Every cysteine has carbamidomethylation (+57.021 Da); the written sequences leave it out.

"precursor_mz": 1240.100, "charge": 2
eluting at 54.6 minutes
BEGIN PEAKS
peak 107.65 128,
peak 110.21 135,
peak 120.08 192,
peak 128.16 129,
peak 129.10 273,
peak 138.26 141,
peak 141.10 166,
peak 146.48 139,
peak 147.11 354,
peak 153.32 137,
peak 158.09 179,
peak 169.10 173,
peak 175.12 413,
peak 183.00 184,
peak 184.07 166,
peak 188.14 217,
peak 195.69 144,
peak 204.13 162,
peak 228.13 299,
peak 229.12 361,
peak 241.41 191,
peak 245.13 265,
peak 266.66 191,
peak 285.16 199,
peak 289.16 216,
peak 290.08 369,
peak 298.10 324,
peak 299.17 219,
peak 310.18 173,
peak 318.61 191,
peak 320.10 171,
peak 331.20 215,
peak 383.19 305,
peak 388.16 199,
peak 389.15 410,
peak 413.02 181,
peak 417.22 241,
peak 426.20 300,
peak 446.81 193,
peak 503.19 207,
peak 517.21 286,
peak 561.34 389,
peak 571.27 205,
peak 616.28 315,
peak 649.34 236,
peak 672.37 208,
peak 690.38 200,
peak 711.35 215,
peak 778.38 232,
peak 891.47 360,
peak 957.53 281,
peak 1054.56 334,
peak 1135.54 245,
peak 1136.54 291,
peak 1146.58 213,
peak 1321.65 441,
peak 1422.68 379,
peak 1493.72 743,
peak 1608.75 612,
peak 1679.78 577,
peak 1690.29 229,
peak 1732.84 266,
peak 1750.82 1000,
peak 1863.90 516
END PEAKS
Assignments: 175.12 is y1, 289.16 is y2, 649.34 is y5, 778.38 is y6, 891.47 is y7, 1135.54 is y9, 1321.65 is y11, 1422.68 is y12, 1493.72 is y13, 1608.75 is y14, 1679.78 is y15, 1750.82 is y16, 1863.90 is y17, 228.13 is b2, 388.16 is b3, 517.21 is b4, 616.28 is b5, 158.09 is y1-NH3, 1732.84 is y16-H2O, 711.35 is b6-H2O, 229.12 is internal EV, 290.08 is internal CE, 389.15 is internal CEV, 503.19 is internal NCEV, 120.08 is imm. F, 1136.54 is y9 iso1
Peptide call: LNCEVIAADATSVEDLENVFNR, fairly high
Modified residues: only the fixed ones | Theoretical neutral mass: 2478.1697 Da | Share of listed intensity explained: 54% | Bond coverage: 16 of 21 | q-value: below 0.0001 | Residues whose order the peaks leave open: L1-N2, S12-V13, E14-D15, N18-F20
Probably co-isolated: GQVFWEFQGDGEAAPAVEPFIGK, 2+, precursor 1240.11. Ions: 147.11 is y1, 204.13 is y2, 285.16 is b3, 561.34 is y5, 690.38 is y6, 957.53 is y9

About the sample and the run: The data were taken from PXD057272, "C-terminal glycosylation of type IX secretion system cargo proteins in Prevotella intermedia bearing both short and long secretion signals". The sample was taken from Prevotella intermedia ATCC 25611 = DSM 20706. Experimental condition: strain: ATCC 25611; medium: brain-heart infusion and tryptic soy broth with hemin, vitamin K and cysteine; time: 24 h growth. The proteins underwent trypsin digestion. Instrument = Orbitrap Fusion Lumos.